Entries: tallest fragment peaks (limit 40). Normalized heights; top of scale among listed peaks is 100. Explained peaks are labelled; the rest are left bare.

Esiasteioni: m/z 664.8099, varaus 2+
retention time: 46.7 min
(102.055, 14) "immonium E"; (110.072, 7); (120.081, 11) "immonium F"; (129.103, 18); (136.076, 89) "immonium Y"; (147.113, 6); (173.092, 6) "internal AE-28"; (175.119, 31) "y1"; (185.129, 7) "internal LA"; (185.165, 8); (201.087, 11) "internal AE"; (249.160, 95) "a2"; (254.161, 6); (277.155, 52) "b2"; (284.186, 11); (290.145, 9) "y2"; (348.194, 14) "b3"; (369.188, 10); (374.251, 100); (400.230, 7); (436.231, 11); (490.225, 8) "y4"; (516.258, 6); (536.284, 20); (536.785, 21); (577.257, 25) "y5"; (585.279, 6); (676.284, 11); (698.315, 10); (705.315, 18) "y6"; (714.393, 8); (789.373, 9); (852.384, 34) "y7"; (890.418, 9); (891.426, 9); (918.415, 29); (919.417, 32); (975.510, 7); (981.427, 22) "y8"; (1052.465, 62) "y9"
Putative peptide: YLAEFQSAEDR
Certainty: firm, 99%
Other possibilities: none in contention
Elemental formula: C58H85N15O21 | Precursor mass error: +0.6 ppm | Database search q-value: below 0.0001 | Stretches of unproven order: Y1-L2, A8-E9

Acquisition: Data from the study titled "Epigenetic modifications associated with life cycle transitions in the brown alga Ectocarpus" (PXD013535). The sample analysed here came from Ectocarpus siliculosus. Conditions of this sample: strain: Ec32; material: histones from isolated nuclei; extract: acid-extracted histones, SDS-PAGE gel band, protease digest. Proteins were digested with trypsin. Acquisition details: instrument Q Exactive HF-X, fragmentation HCD.